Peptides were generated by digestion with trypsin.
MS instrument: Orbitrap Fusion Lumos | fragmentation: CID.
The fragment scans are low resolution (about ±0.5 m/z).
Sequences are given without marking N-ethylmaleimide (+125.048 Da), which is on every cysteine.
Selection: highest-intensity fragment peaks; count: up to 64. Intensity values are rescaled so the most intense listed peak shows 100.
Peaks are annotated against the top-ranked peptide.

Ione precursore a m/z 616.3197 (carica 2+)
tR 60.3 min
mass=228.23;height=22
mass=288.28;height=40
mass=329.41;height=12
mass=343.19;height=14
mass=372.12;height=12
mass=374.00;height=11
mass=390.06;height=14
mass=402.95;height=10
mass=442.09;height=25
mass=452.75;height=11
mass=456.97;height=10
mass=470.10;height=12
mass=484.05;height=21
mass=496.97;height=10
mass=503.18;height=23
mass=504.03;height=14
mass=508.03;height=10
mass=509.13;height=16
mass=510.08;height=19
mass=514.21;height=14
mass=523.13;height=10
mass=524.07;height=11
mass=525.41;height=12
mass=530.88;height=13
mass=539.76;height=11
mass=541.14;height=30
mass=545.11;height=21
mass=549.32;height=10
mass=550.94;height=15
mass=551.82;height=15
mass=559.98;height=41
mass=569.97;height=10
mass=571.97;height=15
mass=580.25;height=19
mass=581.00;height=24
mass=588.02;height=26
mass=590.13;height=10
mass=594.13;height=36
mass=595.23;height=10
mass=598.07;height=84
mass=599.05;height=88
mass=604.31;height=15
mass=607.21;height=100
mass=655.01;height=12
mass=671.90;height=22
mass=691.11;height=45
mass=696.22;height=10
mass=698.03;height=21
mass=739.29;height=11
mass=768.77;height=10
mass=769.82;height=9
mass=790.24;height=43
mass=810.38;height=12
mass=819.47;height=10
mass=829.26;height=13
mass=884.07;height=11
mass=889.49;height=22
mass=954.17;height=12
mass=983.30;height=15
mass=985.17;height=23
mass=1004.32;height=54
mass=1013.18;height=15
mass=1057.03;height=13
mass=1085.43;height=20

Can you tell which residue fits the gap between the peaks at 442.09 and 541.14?
Spacing 99.05 -> valine (V), residue mass 99.07.

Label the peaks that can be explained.
390.06 y3 | 503.18 y4 | 559.98 y5 | 691.11 y6 | 790.24 y7 | 889.49 y8 | 1004.32 y9 | 343.19 b3 | 442.09 b4 | 541.14 b5 | 1085.43 b10 | 523.13 b5-H2O | 524.07 b5-NH3 | 607.21 prec-H2O 2+

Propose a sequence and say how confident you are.
NLDVVMGLENK 99%

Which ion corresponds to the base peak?
The signal at m/z 607.21 is annotated prec-H2O 2+: the whole peptide after loss of water.